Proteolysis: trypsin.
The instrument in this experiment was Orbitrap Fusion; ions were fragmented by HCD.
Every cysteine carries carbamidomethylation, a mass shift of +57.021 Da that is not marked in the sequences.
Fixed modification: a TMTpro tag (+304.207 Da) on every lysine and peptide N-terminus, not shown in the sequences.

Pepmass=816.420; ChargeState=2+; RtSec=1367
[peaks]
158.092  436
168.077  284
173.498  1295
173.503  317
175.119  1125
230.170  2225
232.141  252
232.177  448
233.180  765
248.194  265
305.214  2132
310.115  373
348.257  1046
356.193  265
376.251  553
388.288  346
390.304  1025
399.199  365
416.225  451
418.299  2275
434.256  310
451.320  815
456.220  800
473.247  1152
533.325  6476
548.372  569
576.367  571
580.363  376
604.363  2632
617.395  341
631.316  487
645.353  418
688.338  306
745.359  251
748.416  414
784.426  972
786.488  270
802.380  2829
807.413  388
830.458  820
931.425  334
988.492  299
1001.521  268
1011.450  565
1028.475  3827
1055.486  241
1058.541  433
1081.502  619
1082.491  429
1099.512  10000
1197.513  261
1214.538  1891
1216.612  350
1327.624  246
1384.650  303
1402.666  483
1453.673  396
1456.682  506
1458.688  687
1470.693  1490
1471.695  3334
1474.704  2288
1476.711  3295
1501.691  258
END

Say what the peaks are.
* 158.092 = y1-NH3+
* 175.119 = y1+
* 232.141 = y2+
* 305.214 = cleaved tag
* 390.304 = a1+
* 399.199 = y4-NH3+
* 416.225 = y4+
* 418.299 = b1+
* 456.220 = y5-NH3+
* 473.247 = y5+
* 533.325 = b2+
* 576.367 = a3+
* 604.363 = b3+
* 631.316 = y7+
* 688.338 = y8+
* 745.359 = y9+
* 802.380 = y10+
* 807.413 = precursor-H2O++
* 830.458 = b5+
* 931.425 = y11+
* 1001.521 = b8+
* 1011.450 = y12-NH3+
* 1028.475 = y12+
* 1058.541 = b9+
* 1081.502 = y13-H2O+
* 1082.491 = y13-NH3+
* 1099.512 = y13+
* 1197.513 = y14-NH3+
* 1214.538 = y14+
* 1216.612 = b11+

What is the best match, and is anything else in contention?
LDAPEGGGGTGPSGR 0.99